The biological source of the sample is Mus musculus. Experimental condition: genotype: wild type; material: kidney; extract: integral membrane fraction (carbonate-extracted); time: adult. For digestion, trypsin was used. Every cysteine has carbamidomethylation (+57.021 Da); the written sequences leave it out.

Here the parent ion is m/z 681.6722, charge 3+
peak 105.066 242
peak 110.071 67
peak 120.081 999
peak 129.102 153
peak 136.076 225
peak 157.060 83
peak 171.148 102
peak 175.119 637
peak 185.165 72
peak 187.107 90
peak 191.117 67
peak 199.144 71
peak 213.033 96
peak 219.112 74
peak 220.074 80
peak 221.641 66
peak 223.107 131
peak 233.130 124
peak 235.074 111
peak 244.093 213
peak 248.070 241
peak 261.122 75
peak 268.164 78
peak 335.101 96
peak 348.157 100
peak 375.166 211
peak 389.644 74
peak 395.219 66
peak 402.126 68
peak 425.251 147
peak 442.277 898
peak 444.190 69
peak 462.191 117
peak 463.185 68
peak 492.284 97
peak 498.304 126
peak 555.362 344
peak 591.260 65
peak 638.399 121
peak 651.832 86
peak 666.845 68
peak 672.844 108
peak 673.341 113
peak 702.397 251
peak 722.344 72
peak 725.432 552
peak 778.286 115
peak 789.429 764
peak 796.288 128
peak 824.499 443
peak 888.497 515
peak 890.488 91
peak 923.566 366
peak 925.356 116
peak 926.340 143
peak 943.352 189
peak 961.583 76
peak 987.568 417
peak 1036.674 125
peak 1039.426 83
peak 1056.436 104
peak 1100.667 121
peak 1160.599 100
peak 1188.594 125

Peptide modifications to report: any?
Yes - oxidation on M13.

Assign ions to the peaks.
175.119 y1, 442.277 y4, 221.641 y4^2, 555.362 y5, 702.397 y6, 789.429 y7, 395.219 y7^2, 888.497 y8, 987.568 y9, 248.070 b2, 335.101 b3, 796.288 b7, 943.352 b8, 1056.436 b9, 425.251 y4-NH3, 638.399 y6-CH4SO, 725.432 y7-CH4SO, 824.499 y8-CH4SO, 923.566 y9-CH4SO, 778.286 b7-H2O, 925.356 b8-H2O, 926.340 b8-NH3, 1039.426 b9-NH3, 220.074 a2, 171.148 int(VV-CO), 187.107 int(VS), 199.144 int(VV), 233.130 int(PY-CO), 235.074 int(SM[Oxidation]), 261.122 int(PY), 268.164 int(PAV), 348.157 int(SPY), 375.166 int(PYN), 120.081 immonium F, 136.076 immonium Y

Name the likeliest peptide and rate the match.
1. SCSPYNSFIVVSM[Oxidation]LPAVR (very high, 99%)

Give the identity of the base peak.
The signal at m/z 120.081 is annotated immonium F: the immonium ion of phenylalanine.

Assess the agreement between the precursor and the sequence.
Error -0.9 ppm vs. calculated m/z 681.6728.

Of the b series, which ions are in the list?
b2, b3, b7, b8 and b9.